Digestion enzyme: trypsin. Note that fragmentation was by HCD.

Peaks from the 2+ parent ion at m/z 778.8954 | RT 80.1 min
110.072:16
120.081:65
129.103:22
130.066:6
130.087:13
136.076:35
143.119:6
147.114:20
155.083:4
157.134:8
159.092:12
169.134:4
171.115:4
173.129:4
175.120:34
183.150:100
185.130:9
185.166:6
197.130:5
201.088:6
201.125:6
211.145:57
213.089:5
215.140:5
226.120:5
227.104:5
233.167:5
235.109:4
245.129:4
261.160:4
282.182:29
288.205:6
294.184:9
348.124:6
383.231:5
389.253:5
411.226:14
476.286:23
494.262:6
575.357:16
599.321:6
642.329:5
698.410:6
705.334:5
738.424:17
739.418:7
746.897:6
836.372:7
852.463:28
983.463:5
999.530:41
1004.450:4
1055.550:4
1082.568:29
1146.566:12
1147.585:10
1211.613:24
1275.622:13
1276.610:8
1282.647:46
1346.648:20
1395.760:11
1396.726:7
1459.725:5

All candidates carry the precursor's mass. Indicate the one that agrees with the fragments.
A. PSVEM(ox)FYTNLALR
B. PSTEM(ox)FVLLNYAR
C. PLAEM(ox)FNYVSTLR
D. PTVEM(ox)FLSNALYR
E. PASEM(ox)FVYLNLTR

C
Matching the b and y ions to the spectrum gives 3 for A, 2 for B, 16 for C, 2 for D and 3 for E.

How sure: near certain
Fragment matches: 175.120: y1+, 288.205: y2+, 389.253: y3+, 476.286: y4+, 575.357: y5+, 738.424: y6+, 852.463: y7+, 999.530: y8+, 1146.566: y9+, 1275.622: y10+, 1346.648: y11+, 1459.725: y12+, 211.145: b2+, 282.182: b3+, 411.226: b4+, 705.334: b6+, 1082.568: y9-CH4SO+, 1211.613: y10-CH4SO+, 1282.647: y11-CH4SO+, 494.262: b5-CH4SO+, 183.150: a2+, 383.231: a4+, 746.897: precursor-CH4SO++, 157.134: internal-LA-CO, 185.130: internal-LA, 197.130: internal-TL-H2O, 201.088: internal-AE, 215.140: internal-TL, 348.124: internal-AEM(ox), 120.081: immonium F, 136.076: immonium Y